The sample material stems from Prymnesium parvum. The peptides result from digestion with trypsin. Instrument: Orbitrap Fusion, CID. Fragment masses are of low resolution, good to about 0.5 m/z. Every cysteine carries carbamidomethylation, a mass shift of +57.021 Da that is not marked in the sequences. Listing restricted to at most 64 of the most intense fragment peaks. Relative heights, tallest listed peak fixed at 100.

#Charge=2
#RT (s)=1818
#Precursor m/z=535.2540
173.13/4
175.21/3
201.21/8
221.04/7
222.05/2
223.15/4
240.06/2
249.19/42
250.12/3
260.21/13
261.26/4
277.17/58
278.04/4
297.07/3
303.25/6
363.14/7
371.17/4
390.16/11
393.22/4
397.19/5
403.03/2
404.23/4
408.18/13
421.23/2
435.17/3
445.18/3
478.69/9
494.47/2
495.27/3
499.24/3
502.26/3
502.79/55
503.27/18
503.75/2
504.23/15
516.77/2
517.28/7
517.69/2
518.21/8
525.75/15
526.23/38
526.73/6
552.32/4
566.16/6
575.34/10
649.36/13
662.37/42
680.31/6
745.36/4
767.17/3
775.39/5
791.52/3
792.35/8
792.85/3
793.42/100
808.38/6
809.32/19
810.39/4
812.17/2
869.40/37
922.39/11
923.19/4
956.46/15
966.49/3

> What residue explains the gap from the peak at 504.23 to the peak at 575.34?
The gap amounts to 71.11; the matching residue is alanine (A) at residue mass 71.04.

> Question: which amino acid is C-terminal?
R (arginine).

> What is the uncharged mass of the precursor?
It is 1068.493 Da, since (m/z − 1.00728) × 2 gives that value.

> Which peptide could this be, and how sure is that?
#1 IYMSANSGAR [near certain]

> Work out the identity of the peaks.
- 175.21: y1
- 249.19: a2
- 277.17: b2
- 303.25: y3
- 390.16: y4 or b3-H2O
- 397.19: y8 2+
- 408.18: b3
- 478.69: y9 2+
- 495.27: b4
- 504.23: y5
- 526.23: parent-H2O 2+
- 575.34: y6
- 662.37: y7
- 680.31: b6
- 775.39: y8-H2O
- 793.42: y8
- 956.46: y9

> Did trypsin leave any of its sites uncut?
No missed sites.